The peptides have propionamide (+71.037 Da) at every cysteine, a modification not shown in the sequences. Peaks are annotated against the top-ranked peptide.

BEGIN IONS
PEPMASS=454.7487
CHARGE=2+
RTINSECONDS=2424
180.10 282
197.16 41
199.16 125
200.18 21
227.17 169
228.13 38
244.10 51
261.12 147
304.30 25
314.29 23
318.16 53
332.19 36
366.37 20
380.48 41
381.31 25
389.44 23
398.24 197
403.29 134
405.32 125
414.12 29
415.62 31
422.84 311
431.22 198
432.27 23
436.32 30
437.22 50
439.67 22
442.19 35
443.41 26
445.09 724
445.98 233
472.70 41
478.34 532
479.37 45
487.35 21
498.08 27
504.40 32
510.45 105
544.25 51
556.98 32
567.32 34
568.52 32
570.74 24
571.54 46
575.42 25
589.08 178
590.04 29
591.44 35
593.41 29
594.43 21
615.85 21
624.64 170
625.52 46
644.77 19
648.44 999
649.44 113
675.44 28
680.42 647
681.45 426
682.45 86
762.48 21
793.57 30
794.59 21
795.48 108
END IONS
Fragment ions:
m/z 261.12: b2
m/z 318.16: b3
m/z 398.24: y7 2+
m/z 403.29: a4
m/z 431.22: b4
m/z 432.27: b4 M+1
m/z 478.34: y4
m/z 479.37: y4 M+1
m/z 591.44: y5
m/z 648.44: y6
m/z 649.44: y6 M+1
m/z 675.44: b6
m/z 762.48: b7
m/z 795.48: y7
Ranked matches:
  LM[Oxidation]GIPFSK: high
Molecular formula: C42H69N9O11S
Calculated mass: 907.4837 Da
Share of listed intensity explained: 36%
Bonds covered: 6 of 7
Measured neutral mass: 907.483 Da
Order not fixed by the main ion series: P5-F6

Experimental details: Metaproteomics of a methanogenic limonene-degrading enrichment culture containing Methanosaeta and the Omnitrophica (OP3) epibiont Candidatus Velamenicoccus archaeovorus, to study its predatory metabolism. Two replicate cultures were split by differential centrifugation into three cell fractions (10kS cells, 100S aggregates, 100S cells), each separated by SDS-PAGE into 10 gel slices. Sample details: run type: fraction series; organism: Methanosaeta and Candidatus Velamenicoccus archaeovorus (enrichment culture); material: cells; medium: methanogenic medium with limonene as carbon source; fraction: gel slice 10. Protease for the digest: trypsin. The instrument in this experiment was LTQ Orbitrap Velos; ions were fragmented by CID. MS2 resolution: low (0.5 m/z tolerance).